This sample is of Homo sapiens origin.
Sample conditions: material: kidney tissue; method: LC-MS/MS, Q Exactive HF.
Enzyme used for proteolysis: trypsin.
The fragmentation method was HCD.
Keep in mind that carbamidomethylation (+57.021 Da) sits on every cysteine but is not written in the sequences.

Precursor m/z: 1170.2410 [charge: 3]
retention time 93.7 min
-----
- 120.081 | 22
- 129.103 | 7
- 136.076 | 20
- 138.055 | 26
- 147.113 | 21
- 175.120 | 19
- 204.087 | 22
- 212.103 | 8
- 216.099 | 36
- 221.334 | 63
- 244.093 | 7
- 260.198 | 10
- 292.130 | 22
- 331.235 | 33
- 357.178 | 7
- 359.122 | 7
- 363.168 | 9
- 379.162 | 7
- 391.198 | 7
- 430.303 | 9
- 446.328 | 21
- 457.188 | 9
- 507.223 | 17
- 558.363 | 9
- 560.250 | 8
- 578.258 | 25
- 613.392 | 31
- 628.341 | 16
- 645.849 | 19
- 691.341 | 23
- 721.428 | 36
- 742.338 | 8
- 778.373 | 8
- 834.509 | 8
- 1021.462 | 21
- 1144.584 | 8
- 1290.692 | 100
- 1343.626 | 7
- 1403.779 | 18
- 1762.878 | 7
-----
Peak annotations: y1-H2O = 129.10 | imm. Y = 136.08 | y1 = 147.11 | int(PN) = 212.10 | b2 = 216.10 | int(QD) = 244.09 | y2 = 260.20 | int(QY) = 292.13 | y3 = 331.24 | int(LDQ) = 357.18 | int(DQD) = 359.12 | int(YQA) = 363.17 | b3 = 379.16 | int(YQV) = 391.20 | y4 = 430.30 | int(PNNM) = 457.19 | b4 = 507.22 | y5 = 558.36 | b5-H2O = 560.25 | b5 = 578.26 | y11++ = 645.85 | b6 = 691.34 | y6 = 721.43 | b7 = 778.37 | y7 = 834.51 | b9 = 1021.46 | y11 = 1290.69 | y12 = 1403.78
Top hit: SQYQALSQDPNSLSNLDQDLPNNMIYQVAIK picked at isotope +1
Estimated confidence: 90%
Modified residues: none | Elemental formula: C151H239N41O53S | Bonds covered: 16 of 30 | Source protein: UDP-glucose:glycoprotein glucosyltransferase 2 (UGGT2, Q9NYU1) | Protein positions: 1411-1441 | Neutral mass: 3507.701 Da (M+1 peak)